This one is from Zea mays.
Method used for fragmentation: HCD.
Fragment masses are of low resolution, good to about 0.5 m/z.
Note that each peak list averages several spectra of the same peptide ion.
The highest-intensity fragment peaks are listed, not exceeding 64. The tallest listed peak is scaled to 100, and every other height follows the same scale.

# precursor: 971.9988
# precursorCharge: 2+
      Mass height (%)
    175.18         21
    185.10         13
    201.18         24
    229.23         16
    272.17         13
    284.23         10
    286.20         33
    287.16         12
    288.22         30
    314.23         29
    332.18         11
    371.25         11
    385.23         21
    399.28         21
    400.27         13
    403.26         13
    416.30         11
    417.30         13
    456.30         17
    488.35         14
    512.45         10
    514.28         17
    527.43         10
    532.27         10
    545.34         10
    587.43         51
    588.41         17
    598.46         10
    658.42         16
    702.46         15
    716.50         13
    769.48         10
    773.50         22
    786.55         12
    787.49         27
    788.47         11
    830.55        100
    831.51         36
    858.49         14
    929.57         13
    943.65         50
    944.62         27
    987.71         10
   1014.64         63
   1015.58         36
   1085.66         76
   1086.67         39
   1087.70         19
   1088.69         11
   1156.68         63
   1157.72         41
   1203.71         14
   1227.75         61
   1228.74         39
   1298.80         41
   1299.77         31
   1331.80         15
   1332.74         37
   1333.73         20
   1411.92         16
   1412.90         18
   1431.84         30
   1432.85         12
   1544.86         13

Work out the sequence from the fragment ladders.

The precursor's neutral mass is 1941.983 Da, given m/z 971.9988 and charge 2+.

In the y series, reading runs from the C-terminus and begins at water plus a proton (19.018):
y1 175.18: +156.16 = R
y2 288.22: +113.04 = L/I
y3 417.30: +129.08 = E
y4 488.35: +71.05 = A
y5 587.43: +99.08 = V
y6 702.46: +115.03 = D
y7 773.50: +71.04 = A
y8 830.55: +57.05 = G
y9 943.65: +113.10 = L/I
y10 1014.64: +70.99 = A
y11 1085.66: +71.02 = A
y12 1156.68: +71.02 = A
y13 1227.75: +71.07 = A
y14 1298.80: +71.05 = A
y15 1411.92: +113.12 = L/I
Going from the last y ion to the whole peptide (MH+): 531.07 = a gap that this step does not resolve

Series: b; read from: N-terminus; start: a proton (1.007):
b? 332.18: +331.17 = a gap that this step does not resolve
b? 403.26: +71.08 = A
b? 532.27: +129.01 = E
b? 716.50: +184.23 = perhaps A + L/I, or P + S (order unknown)
b? 787.49: +70.99 = A
b? 858.49: +71.00 = A
b? 929.57: +71.08 = A

Result: [gap 331.17]AELAAAAALGADVAELR, incomplete where a mass is shown. Any L could be I.

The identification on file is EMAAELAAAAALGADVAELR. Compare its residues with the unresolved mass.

EMA accounts for the 331.17 gap (calc. 331.120).
Its calculated mass is 1941.983 Da, and the precursor gives 1941.983.

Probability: 0.99
Identified fragments: y1 at 175.18, y2 at 288.22, y3 at 417.30, y4 at 488.35, y5 at 587.43, y6 at 702.46, y7 at 773.50, y8 at 830.55, y9 at 943.65, y10 at 1014.64, y11 at 1085.66, y12 at 1156.68, y13 at 1227.75, y14 at 1298.80, y15 at 1411.92, b3 at 332.18, b4 at 403.26, b5 at 532.27, b7 at 716.50, b8 at 787.49, b9 at 858.49, b10 at 929.57, y3-H2O at 399.28, b3-H2O at 314.23, b4-H2O at 385.23, b5-H2O at 514.28, b8-H2O at 769.48, y5 iso1 at 588.41, b8 iso1 at 788.47, y8 iso1 at 831.51, y9 iso1 at 944.62, y10 iso1 at 1015.58, y11 iso1 at 1086.67, y12 iso1 at 1157.72, y13 iso1 at 1228.74, y14 iso1 at 1299.77